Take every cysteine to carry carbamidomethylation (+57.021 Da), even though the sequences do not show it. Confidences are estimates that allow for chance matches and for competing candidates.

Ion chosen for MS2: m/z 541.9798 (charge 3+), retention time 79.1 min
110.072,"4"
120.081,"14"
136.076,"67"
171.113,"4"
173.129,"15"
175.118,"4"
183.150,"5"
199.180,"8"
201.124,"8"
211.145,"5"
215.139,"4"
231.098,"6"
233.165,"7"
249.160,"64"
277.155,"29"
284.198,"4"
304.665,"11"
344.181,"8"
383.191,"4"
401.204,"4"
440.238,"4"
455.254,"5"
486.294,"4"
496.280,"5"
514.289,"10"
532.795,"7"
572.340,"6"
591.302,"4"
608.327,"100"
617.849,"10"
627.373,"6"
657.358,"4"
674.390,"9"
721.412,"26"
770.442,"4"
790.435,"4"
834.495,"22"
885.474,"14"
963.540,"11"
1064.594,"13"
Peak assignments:
mz,ion
175.118,y1 +R
440.238,y3 +HQ
608.327,y5 +PA
304.665,y5++
721.412,y6 +L
834.495,y7 +L
963.540,y8 +E
1064.594,y9 +T
532.795,y9++
617.849,y11++ +GL
674.390,y12++ +L
277.155,b2 +YL
790.435,b7
591.302,y5-NH3
249.160,a2
171.113,int(LG)
183.150,int(LP-CO)
211.145,int(LP)
215.139,int(LT)
231.098,int(TE)
284.198,int(LLG)
344.181,int(LTE)
401.204,int(GLTE)
110.072,immonium H
136.076,immonium Y
Rank 1: YLLGLTELLPAHQR
Est. probability: 99%
Mods: none | Calculated mass: 1622.9144 Da | Error: +1.9 ppm | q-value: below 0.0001 | Protein: Midasin (Mdn1, A2ANY6) | Protein positions: 3134-3147 | Protein's organism: Mus musculus | Neutral mass: 1622.918 Da | Order not shown by the fragments: Y1-L2, G4-L5, P10-A11, H12-Q13

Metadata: Derived from Mus musculus. The study asks how loss of TNFα in muscle affects myoblast differentiation and which proteins in the TNFα pathway change. Primary myoblasts from floxed control and TNFα conditional knockout mice were differentiated for 2 days, and their nuclear and cytoplasmic proteins were profiled separately. The proteins underwent trypsin digestion. Acquired on Orbitrap Exploris 480 with HCD.